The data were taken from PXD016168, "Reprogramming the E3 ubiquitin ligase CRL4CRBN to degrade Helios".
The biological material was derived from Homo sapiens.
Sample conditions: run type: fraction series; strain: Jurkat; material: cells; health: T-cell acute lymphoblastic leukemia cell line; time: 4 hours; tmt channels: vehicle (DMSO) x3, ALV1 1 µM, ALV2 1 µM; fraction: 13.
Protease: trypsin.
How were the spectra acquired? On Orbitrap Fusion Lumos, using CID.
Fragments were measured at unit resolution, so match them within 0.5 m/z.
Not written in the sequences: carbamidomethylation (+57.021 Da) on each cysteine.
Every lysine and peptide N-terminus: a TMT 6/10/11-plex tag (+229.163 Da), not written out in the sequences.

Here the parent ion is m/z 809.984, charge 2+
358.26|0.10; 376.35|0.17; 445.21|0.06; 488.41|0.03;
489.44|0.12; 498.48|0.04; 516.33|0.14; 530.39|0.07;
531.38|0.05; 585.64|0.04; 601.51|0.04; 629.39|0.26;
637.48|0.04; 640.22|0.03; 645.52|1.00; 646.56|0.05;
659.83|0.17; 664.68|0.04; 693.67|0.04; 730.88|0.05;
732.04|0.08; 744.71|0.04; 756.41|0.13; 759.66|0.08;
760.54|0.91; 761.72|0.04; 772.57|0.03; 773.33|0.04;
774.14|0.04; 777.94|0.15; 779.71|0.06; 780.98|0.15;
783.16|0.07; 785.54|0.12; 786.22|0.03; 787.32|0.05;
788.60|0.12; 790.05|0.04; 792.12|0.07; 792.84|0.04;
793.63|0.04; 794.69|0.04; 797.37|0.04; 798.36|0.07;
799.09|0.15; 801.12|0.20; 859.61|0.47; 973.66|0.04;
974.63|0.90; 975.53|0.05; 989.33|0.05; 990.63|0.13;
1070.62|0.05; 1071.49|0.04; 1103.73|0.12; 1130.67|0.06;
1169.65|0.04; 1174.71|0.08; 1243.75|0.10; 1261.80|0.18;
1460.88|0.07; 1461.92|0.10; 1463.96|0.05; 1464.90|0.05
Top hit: QSALMVN(+0.98)GVLK
Conf.: 98%
PTMs: deamidation on N7 | Formula: C66[13C]8H129N15[15N]2O20S | Theoretical neutral mass: 1617.9530 Da | Explained intensity: 67% | Cleavages seen: 9 of 10 | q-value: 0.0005 | From protein: SWI/SNF-related matrix-associated actin-dependent regulator of chromatin subfamily A member 4 (SMARCA4, P51532) | Protein's organism: Homo sapiens | Order taken from the database: G8-V9
Annotation: y(4) = 645.52 | y(5) = 760.54 | b(7) = 974.63 | y(6) = 859.61 | b(4) = 629.39 | prec-H2O++ = 801.12 | y(10) = 1261.80 | y(1) = 376.35 | b(3) = 516.33 | y(7) = 990.63 | y(8) = 1103.73 | y(2) = 489.44 | b(1) = 358.26 | b(10) = 1243.75 | y(9) = 1174.71 | b(2) = 445.21 | b(9) = 1130.67 | b(7) isotope = 975.53 | y(4) isotope = 646.56 | y(5) isotope = 761.72 | b(3)-H2O = 498.48 | y(7)-NH3 = 973.66 | a(4) = 601.51 | a(3) = 488.41